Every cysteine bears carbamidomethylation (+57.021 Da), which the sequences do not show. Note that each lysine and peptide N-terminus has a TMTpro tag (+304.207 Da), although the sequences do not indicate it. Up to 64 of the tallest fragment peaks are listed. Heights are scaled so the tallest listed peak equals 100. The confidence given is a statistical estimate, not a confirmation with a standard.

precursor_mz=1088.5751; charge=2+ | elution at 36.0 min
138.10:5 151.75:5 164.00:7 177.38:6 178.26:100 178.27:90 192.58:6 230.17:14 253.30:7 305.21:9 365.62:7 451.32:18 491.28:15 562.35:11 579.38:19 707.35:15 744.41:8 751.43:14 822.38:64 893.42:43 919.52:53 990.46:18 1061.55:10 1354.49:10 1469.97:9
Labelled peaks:
ion	m/z
y1 +K	451.32
y2 +Q	579.38
y4 +GD	751.43
y6 +PA	919.52
b2 +AD	491.28
b4 +TD	707.35
b5 +D	822.38
b6 +A	893.42
b7 +P	990.46
y2-NH3	562.35
cleaved tag	305.21
Ranking:
  ADTDDAPVPAPAGDQK (prob. 0.99)
Modifications: only the fixed ones; Formula: C81[13C]14H152N20[15N]4O33; Monoisotopic mass: 2175.1305 Da; Precursor mass error: +2.4 ppm; Explained intensity: 50%; Cleavages seen: 9 of 15; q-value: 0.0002; Protein's organism: Mus musculus

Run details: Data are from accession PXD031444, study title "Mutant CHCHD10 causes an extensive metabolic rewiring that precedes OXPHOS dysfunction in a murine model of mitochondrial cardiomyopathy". Sample species: Mus musculus. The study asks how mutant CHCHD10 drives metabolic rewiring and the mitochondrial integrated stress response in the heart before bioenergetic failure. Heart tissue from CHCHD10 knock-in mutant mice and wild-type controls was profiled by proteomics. The sample: material: heart. The sample was digested using trypsin. Acquisition: HCD on Orbitrap Fusion Lumos.